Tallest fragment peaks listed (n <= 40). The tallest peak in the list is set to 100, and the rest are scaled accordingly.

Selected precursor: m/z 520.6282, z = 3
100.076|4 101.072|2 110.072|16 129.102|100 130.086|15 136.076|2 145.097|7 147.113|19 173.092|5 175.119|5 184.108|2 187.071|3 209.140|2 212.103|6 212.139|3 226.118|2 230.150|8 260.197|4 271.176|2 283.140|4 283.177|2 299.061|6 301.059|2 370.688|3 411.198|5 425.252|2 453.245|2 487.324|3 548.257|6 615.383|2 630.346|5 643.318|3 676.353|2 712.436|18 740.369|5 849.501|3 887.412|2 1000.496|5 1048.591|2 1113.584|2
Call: ATKPNAQHPQGGLIK (confidence 0.99)
Elemental formula: C68H114N22O20; Mass error: +3.1 ppm; Observed mass: 1558.863 Da; Residues the ladder does not order: A1-T2, P4-N5, A6-Q7, G11-L13
Peak annotations: imm Q = 101.072; imm H = 110.072; y1-H2O = 129.102; y1-NH3 = 130.086; a2 = 145.097; y1 = 147.113; b2 = 173.092; y2 = 260.197; int(PNA) = 283.140; b3-H2O = 283.177; int(PNAQ) = 411.198; y8^2 = 425.252; int(PQGGL) = 453.245; y5 = 487.324; int(PNAQH) = 548.257; y6 = 615.383; y12^2 = 630.346; y7 = 712.436; y8 = 849.501; y10 = 1048.591

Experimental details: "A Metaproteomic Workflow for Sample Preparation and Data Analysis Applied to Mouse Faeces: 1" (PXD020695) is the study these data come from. Conditions of this sample: organism: mouse gut metagenome; material: faeces. Proteolysis was carried out with trypsin. The peptide ions were fragmented by HCD; the mass spectrometer was Q Exactive HF.